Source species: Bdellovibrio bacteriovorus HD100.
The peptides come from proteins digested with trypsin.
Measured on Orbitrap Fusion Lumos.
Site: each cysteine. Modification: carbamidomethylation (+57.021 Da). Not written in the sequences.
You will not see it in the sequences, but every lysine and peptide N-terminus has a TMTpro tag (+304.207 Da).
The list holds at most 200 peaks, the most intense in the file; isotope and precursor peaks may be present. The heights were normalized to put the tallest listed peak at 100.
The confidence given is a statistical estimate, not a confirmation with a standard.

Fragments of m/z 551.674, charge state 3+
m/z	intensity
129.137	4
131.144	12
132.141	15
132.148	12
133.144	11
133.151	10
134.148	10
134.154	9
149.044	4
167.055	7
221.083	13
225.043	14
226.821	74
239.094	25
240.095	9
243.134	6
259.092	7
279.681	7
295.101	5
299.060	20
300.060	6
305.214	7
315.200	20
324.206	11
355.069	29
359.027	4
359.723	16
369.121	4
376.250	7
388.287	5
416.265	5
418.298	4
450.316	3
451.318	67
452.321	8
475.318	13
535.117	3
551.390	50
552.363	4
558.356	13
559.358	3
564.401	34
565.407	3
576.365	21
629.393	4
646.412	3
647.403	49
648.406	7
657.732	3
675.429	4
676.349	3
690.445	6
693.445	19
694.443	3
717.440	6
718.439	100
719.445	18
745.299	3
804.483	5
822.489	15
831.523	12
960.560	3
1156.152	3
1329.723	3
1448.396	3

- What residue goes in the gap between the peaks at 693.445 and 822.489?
  A difference of 129.044 is observed; it matches glutamate (E), residue mass 129.043.

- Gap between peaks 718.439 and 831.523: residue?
  The spacing comes out at 113.084. That corresponds to leucine or isoleucine (L/I), residue mass 113.084.

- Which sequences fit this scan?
  ATGLALEELK
Match confidence: 99%

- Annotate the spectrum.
  129.14 (tag reporter) | 131.14 (tag reporter) | 132.14 (tag reporter) | 132.15 (tag reporter) | 133.14 (tag reporter) | 133.15 (tag reporter) | 134.15 (tag reporter) | 134.15 (tag reporter) | 243.13 (internal LE) | 259.09 (internal EE) | 305.21 (whole tag) | 376.25 (b1) | 451.32 (y1) | 452.32 (y1 iso1) | 564.40 (y2) | 565.41 (y2 iso1) | 629.39 (b4-H2O) | 647.40 (b4) | 648.41 (b4 iso1) | 675.43 (y3-H2O) | 690.45 (a5) | 693.45 (y3) | 694.44 (y3 iso1) | 718.44 (b5) | 719.45 (b5 iso1) | 804.48 (y4-H2O) | 822.49 (y4) | 831.52 (b6) | 960.56 (b7)

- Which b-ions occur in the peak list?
  b1, b4, b5, b6 and b7.